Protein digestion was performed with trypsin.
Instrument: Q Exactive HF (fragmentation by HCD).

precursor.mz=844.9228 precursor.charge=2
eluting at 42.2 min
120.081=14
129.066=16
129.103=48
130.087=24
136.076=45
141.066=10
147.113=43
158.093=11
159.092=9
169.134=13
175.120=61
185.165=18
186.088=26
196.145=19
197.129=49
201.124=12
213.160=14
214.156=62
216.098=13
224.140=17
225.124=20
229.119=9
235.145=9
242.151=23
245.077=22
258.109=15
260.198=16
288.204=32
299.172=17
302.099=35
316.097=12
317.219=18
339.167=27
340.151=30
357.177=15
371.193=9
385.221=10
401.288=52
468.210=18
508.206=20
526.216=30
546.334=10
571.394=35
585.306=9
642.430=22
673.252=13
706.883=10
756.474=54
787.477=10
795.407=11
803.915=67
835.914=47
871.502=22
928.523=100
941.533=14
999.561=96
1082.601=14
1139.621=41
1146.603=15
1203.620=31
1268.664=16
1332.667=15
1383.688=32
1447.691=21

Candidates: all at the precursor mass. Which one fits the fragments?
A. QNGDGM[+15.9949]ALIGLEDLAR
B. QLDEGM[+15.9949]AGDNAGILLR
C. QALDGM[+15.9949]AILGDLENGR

Selected: B, QLDEGM[+15.9949]AGDNAGILLR. Matching the b and y ions to the spectrum gives 1 for A, 15 for B and 1 for C.

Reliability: secure
Fragment ions: 129.066 = AG internal; 158.093 = y1-NH3; 175.120 = y1; 186.088 = NA internal; 201.124 = LD-CO internal; 214.156 = a2; 224.140 = b2-H2O; 225.124 = b2-NH3; 229.119 = LD internal; 242.151 = b2; 245.077 = DE internal; 288.204 = y2; 302.099 = DEG internal; 339.167 = b3-H2O; 340.151 = b3-NH3; 357.177 = b3; 401.288 = y3; 468.210 = b4-H2O; 526.216 = b5-NH3; 571.394 = y5; 642.430 = y6; 673.252 = b6-NH3; 756.474 = y7; 835.914 = prec-H2O++; 871.502 = y8; 928.523 = y9; 999.561 = y10; 1082.601 = y11-CH4SO; 1139.621 = y12-CH4SO; 1146.603 = y11; 1203.620 = y12; 1268.664 = y13-CH4SO; 1332.667 = y13; 1383.688 = y14-CH4SO; 1447.691 = y14